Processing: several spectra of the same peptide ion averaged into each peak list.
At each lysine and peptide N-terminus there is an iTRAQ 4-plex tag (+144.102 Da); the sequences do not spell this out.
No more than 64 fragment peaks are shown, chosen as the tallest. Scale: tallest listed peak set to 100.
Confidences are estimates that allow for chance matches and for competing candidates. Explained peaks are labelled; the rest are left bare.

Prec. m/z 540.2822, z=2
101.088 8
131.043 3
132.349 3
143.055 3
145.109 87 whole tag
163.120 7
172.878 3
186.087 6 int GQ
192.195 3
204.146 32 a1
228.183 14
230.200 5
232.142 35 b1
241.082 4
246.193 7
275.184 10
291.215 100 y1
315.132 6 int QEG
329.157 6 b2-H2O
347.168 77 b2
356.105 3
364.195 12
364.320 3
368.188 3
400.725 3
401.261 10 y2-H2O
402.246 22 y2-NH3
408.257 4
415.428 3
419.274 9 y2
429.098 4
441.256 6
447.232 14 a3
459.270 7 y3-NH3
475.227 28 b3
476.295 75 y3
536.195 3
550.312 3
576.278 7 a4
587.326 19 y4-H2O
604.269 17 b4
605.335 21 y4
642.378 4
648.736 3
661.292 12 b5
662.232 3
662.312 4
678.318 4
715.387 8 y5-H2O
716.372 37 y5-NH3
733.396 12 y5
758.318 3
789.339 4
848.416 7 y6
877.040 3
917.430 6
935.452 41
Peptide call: SDQEGQK, probability 0.99
Monoisotopic mass: 1078.5498 Da
Bonds covered: 6 of 6
Source protein: Large ribosomal subunit protein uL5c (RPL5, O04603)
Stretches of unproven order: none

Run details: organism=Arabidopsis thaliana. The fragments were produced by HCD.